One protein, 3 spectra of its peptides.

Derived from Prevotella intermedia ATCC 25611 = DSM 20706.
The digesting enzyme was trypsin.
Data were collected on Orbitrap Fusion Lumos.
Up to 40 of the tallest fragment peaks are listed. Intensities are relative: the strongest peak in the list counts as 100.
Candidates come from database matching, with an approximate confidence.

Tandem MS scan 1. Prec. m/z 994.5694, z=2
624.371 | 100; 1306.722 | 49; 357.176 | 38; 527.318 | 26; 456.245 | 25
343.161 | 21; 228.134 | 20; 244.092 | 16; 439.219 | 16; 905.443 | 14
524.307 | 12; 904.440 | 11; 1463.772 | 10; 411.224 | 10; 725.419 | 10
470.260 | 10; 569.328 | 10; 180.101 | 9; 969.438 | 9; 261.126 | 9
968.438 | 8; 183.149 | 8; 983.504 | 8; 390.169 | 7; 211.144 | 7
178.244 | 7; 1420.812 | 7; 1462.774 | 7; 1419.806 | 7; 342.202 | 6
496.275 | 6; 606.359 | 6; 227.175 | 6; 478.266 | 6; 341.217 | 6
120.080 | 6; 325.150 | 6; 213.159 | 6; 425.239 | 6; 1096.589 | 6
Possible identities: {"LNEVLLPIIEETPPPSVK": "99%"}
Peak labels: y6+ 624.371 | y12+ 1306.722 | b3+ 357.176 | y5+ 527.318 | b4+ 456.245 | NEV internal 343.161 | b2+ 228.134 | NE internal 244.092 | b4-NH3+ 439.219 | y7+ 725.419 | b5+ 569.328 | LP-CO internal 183.149 | y9+ 983.504 | LP internal 211.144 | y13+ M+1 1420.812 | y13+ 1419.806 | EVL internal 342.202 | y6-H2O+ 606.359 | LL internal 227.175 | PPPSV internal 478.266 | NEV-H2O internal 325.150 | VL internal 213.159 | y10+ 1096.589

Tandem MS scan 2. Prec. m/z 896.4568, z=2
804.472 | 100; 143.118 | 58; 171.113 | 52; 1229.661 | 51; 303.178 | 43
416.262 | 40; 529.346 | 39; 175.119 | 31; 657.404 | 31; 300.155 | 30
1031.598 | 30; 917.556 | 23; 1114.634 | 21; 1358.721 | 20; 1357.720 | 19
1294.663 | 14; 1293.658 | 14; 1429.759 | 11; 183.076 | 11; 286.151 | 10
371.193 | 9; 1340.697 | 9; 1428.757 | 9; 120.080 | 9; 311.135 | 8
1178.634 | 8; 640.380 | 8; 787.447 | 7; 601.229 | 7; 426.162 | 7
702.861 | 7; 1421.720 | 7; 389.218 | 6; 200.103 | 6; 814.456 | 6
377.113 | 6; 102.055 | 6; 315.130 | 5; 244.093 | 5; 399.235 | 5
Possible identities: {"GIEAQDM[+15.9949]NIFQLIQR": "99%"}
Peak labels: y6+ 804.472 | a2+ 143.118 | b2+ 171.113 | y10-CH4SO+ 1229.661 | y2+ 303.178 | y3+ 416.262 | y4+ 529.346 | y1+ 175.119 | y5+ 657.404 | b3+ 300.155 | y8+ 1031.598 | y7+ 917.556 | y9-CH4SO+ 1114.634 | y11-CH4SO+ M+1 1358.721 | y11-CH4SO+ 1357.720 | y10+ M+1 1294.663 | y10+ 1293.658 | y12-CH4SO+ M+1 1429.759 | y2-NH3+ 286.151 | b4+ 371.193 | y12-CH4SO+ 1428.757 | immonium F 120.080 | y9+ 1178.634 | y5-NH3+ 640.380 | y6-NH3+ 787.447 | y11+ 1421.720 | IFQ internal 389.218 | AQ internal 200.103 | DM[+15.9949]N internal 377.113 | immonium E 102.055 | AQD internal 315.130 | QD internal 244.093 | y3-NH3+ 399.235

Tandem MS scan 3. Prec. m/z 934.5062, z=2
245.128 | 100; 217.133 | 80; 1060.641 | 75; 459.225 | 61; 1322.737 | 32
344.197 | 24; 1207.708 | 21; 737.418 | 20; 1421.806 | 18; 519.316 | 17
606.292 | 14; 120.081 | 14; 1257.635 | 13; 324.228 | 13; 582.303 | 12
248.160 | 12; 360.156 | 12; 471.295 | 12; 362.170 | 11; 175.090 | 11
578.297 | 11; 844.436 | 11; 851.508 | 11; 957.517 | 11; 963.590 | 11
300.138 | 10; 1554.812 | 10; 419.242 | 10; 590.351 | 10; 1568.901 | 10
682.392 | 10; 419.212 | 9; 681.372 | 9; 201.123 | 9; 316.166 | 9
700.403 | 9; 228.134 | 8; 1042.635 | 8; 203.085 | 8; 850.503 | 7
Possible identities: {"MAPFVDFPIIFASALTK": "99%"}
Peak labels: y10+ 1060.641 | PFVD internal 459.225 | y12+ 1322.737 | PFV internal 344.197 | y11+ 1207.708 | y7+ 737.418 | y13+ 1421.806 | y5+ 519.316 | PFVDF internal 606.292 | immonium F 120.081 | PII internal 324.228 | y2+ 248.160 | DFP internal 360.156 | FPII internal 471.295 | FVD internal 362.170 | a2+ 175.090 | y9+ 963.590 | b3+ 300.138 | y6+ 590.351 | APF internal 316.166 | y10-H2O+ 1042.635 | b2+ 203.085 | y8+ 850.503

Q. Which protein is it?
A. GTPase Der (der, A0A0S3ULG1).

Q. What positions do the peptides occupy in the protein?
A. GIEAQDMNIFQLIQR (270-284), MAPFVDFPIIFASALTK (318-334), LNEVLLPIIEETPPPSVK (360-377).

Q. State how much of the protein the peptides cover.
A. Residue count: 50 covered of 437 total (11%).